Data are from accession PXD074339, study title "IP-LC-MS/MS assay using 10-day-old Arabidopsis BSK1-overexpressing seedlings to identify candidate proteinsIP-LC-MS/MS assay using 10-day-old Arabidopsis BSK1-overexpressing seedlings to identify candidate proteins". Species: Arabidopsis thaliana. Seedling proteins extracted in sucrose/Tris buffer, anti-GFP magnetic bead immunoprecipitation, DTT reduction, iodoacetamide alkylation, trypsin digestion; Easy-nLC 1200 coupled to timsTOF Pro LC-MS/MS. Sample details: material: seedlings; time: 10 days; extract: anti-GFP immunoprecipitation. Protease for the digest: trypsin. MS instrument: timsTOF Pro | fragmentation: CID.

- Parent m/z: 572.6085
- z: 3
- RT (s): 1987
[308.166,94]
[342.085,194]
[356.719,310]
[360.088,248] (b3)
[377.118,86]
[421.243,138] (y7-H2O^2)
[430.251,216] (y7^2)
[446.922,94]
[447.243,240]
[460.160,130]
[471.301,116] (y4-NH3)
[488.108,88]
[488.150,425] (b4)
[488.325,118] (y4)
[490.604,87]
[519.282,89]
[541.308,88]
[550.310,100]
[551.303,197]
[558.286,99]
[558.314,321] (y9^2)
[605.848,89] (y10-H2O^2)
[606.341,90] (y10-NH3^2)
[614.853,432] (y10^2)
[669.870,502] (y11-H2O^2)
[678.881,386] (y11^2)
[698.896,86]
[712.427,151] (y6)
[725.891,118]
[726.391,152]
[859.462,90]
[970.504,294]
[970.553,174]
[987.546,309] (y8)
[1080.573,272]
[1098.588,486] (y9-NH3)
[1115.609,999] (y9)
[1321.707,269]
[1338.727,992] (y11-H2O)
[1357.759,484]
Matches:
1. C(+39.99)SEQLQQFSHVNKK (0.40)
2. something unlisted (0.60)
Precursor neutral mass: 1714.804 Da